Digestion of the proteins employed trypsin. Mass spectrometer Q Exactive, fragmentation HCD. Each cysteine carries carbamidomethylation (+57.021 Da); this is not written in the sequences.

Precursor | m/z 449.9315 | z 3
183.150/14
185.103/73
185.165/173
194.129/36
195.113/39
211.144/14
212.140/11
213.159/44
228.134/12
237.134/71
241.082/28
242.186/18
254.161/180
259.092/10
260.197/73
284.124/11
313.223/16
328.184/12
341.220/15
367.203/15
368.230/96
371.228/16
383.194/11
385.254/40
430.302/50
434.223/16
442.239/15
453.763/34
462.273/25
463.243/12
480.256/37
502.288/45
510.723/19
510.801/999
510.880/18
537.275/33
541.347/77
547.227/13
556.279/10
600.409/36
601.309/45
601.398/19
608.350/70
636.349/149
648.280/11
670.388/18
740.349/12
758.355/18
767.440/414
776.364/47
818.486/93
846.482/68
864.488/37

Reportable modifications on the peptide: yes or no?
No reportable modification.

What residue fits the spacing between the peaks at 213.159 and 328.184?
Delta = 115.025; match: aspartate (D) (residue mass 115.027).

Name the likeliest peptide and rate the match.
  VLDPRPEGVPLR (confidence 99%)

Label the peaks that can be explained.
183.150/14 [int PL-CO]
185.103/73 [none]
185.165/173 [a2]
194.129/36 [none]
195.113/39 [none]
211.144/14 [int PL]
212.140/11 [none]
213.159/44 [b2]
228.134/12 [none]
237.134/71 [none]
241.082/28 [none]
242.186/18 [none]
254.161/180 [int PR]
259.092/10 [none]
260.197/73 [none]
284.124/11 [int PEG]
313.223/16 [none]
328.184/12 [b3]
341.220/15 [none]
367.203/15 [none]
368.230/96 [y3-NH3]
371.228/16 [none]
383.194/11 [int PEGV]
385.254/40 [y3]
430.302/50 [none]
434.223/16 [none]
442.239/15 [none]
453.763/34 [y8-NH3^2]
462.273/25 [y8^2]
463.243/12 [none]
480.256/37 [int PRPE]
502.288/45 [y9-NH3^2]
510.723/19 [none]
510.801/999 [y9^2]
510.880/18 [none]
537.275/33 [int PRPEG]
541.347/77 [y5]
547.227/13 [none]
556.279/10 [none]
600.409/36 [none]
601.309/45 [none]
601.398/19 [none]
608.350/70 [none]
636.349/149 [int PRPEGV]
648.280/11 [none]
670.388/18 [y6]
740.349/12 [none]
758.355/18 [none]
767.440/414 [y7]
776.364/47 [none]
818.486/93 [none]
846.482/68 [none]
864.488/37 [none]

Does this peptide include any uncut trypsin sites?
No.

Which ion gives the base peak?
At m/z 510.801: y9^2, corresponding to the last 9 residues (PRPEGVPLR), charge 2+.

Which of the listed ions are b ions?
b2 and b3.

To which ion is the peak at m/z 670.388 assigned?
It is y6 at m/z 670.388: the last 6 residues (EGVPLR), charge 1+.